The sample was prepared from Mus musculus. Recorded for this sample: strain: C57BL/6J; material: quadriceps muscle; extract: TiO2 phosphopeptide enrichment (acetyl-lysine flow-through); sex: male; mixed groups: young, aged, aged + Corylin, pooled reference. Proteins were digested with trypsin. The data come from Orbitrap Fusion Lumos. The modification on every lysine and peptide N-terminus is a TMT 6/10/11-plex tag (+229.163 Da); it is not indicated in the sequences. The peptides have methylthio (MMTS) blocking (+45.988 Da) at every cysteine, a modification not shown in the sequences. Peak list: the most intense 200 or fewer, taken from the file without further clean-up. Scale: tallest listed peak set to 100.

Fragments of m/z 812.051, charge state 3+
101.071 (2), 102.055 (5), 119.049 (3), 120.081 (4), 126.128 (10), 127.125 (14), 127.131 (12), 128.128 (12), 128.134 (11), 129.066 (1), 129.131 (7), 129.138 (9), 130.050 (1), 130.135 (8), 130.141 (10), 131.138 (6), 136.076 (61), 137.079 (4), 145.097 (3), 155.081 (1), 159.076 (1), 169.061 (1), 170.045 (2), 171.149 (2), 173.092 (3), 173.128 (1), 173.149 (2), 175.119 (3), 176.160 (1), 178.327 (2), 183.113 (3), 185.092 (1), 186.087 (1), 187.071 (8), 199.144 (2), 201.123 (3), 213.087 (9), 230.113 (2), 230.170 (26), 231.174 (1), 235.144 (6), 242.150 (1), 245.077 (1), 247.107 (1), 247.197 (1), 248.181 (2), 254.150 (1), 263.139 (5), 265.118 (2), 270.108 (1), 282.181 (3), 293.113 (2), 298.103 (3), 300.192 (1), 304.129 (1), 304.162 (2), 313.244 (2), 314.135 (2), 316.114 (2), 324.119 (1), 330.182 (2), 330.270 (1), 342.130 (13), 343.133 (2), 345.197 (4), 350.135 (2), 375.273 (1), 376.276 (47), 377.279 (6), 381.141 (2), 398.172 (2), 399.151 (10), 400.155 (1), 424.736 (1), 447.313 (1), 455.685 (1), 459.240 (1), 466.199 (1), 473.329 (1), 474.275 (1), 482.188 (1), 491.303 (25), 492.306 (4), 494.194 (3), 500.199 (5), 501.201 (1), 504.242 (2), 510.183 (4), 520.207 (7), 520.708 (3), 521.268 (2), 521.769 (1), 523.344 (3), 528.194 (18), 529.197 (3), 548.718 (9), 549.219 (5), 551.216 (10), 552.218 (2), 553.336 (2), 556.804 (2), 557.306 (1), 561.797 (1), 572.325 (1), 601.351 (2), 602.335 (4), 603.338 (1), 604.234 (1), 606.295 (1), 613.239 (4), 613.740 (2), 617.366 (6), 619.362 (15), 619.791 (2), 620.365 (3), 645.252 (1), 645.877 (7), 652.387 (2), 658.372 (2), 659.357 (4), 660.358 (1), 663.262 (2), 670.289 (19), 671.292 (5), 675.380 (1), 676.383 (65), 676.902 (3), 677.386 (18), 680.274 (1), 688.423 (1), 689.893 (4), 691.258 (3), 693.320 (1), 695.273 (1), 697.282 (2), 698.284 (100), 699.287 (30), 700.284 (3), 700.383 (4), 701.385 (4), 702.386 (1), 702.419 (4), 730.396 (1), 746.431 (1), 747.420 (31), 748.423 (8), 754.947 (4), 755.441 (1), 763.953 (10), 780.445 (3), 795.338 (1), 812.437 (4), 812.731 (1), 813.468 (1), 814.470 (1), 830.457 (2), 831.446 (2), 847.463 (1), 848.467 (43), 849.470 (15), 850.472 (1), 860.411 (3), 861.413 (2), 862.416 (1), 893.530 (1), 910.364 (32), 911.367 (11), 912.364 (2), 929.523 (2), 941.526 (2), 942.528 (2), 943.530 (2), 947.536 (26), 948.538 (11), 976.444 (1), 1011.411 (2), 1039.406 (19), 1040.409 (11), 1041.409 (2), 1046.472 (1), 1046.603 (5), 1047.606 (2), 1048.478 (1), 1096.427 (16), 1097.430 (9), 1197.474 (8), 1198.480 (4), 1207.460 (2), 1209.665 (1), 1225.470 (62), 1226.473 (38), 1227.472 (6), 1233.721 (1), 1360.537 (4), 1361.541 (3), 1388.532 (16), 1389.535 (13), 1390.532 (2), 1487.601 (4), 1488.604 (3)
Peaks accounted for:
376.276 → y1 +K
491.303 → y2 +D
619.362 → y3 +Q
676.383 → y4 +G
747.420 → y5 +A
848.467 → y6 +T
424.736 → y6 2+
947.536 → y7 +V
474.275 → y7 2+
1046.603 → y8 +V
1209.665 → y9 +Y
345.197 → b1 +D
494.194 → b2 +C
551.216 → b3 +G
698.284 → b4 +F
795.338 → b5 +P
910.364 → b6 +D
1039.406 → b7 +E
1096.427 → b8 +G
1225.470 → b9 +E
1388.532 → b10 +Y
1487.601 → b11 +V
601.351 → y3-H2O
602.335 → y3-NH3
658.372 → y4-H2O
659.357 → y4-NH3
330.182 → y4-NH3 2+
730.396 → y5-NH3
830.457 → y6-H2O
831.446 → y6-NH3
929.523 → y7-H2O
860.411 → y14-NH3 2+
680.274 → b4-H2O
1207.460 → b9-H2O
466.199 → a2
670.289 → a4
1011.411 → a7
1197.474 → a9
1360.537 → a10
129.066 → int. AG
145.097 → int. TA-CO
155.081 → int. TA-H2O
159.076 → int. EG-CO
169.061 → int. EG-H2O
171.149 → int. VV-CO
173.092 → int. TA
173.128 → int. VT-CO
183.113 → int. VT-H2O
185.092 → int. PD-CO
186.087 → int. GQ
187.071 → int. EG
199.144 → int. VV
201.123 → int. VT
213.087 → int. PD
230.113 → int. TAG
235.144 → int. YV-CO
245.077 → int. DE
263.139 → int. YV
265.118 → int. EY-CO
282.181 → int. VVT-H2O
293.113 → int. EY
298.103 → int. EGE-H2O
300.192 → int. VVT
316.114 → int. EGE
324.119 → int. PDE-H2O
342.130 → int. PDE
350.135 → int. GEY
399.151 → int. PDEG
528.194 → int. PDEGE
691.258 → int. PDEGEY
101.071 → imm. Q
102.055 → imm. E
120.081 → imm. F
136.076 → imm. Y
230.170 → intact tag
126.128 → reporter
127.125 → reporter
127.131 → reporter
128.128 → reporter
128.134 → reporter
129.131 → reporter
129.138 → reporter
130.135 → reporter
130.141 → reporter
131.138 → reporter
137.079 → imm. Y isotope
231.174 → intact tag isotope
343.133 → int. PDE isotope
377.279 → y1 isotope
400.155 → int. PDEG isotope
492.306 → y2 isotope
529.197 → int. PDEGE isotope
552.218 → b3 isotope
603.338 → y3-NH3 isotope
620.365 → y3 isotope
660.358 → y4-NH3 isotope
671.292 → a4 isotope
677.386 → y4 isotope
699.287 → b4 isotope
748.423 → y5 isotope
849.470 → y6 isotope
850.472 → y6 2nd isotope
911.367 → b6 isotope
912.364 → b6 2nd isotope
948.538 → y7 isotope
1040.409 → b7 isotope
1041.409 → b7 2nd isotope
1047.606 → y8 isotope
1097.430 → b8 isotope
1198.480 → a9 isotope
1226.473 → b9 isotope
1227.472 → b9 2nd isotope
1361.541 → a10 isotope
1389.535 → b10 isotope
1390.532 → b10 2nd isotope
1488.604 → b11 isotope
Peptide: DCGFPDEGEYVVTAGQDK
P(correct): 99%
Mods: only the fixed ones
Monoisotopic mass: 2433.1234 Da
Matched intensity: 86%
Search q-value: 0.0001
Source protein: Titin (Ttn, A2ASS6)
Protein positions: 14583-14600